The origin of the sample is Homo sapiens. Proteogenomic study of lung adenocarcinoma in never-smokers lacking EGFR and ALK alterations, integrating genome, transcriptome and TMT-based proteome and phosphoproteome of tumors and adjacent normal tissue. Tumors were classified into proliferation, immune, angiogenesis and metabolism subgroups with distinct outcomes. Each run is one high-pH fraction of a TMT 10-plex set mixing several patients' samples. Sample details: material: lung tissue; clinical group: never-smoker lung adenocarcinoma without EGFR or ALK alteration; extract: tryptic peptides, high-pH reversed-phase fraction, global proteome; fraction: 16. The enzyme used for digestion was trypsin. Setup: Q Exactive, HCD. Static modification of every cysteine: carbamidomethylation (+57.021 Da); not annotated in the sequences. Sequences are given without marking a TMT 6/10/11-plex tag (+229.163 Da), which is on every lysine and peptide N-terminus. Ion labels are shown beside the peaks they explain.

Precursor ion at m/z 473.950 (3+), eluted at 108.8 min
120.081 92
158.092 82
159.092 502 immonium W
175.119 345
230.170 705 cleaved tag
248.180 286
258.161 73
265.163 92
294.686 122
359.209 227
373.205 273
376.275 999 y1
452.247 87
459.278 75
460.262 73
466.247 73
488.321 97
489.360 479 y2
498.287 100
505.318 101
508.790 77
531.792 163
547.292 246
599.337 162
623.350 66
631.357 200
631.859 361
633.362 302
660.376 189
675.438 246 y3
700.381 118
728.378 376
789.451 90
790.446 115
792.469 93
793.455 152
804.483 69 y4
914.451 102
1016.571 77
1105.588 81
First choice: WVTEWLK (prob. 99%)
PTMs: only the fixed ones | Theoretical neutral mass: 1418.8328 Da | Matched intensity: 37% | Backbone bonds with an ion: 4 of 6 | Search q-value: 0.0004 | From protein: Leucine-rich repeat transmembrane protein FLRT2 (FLRT2, O43155)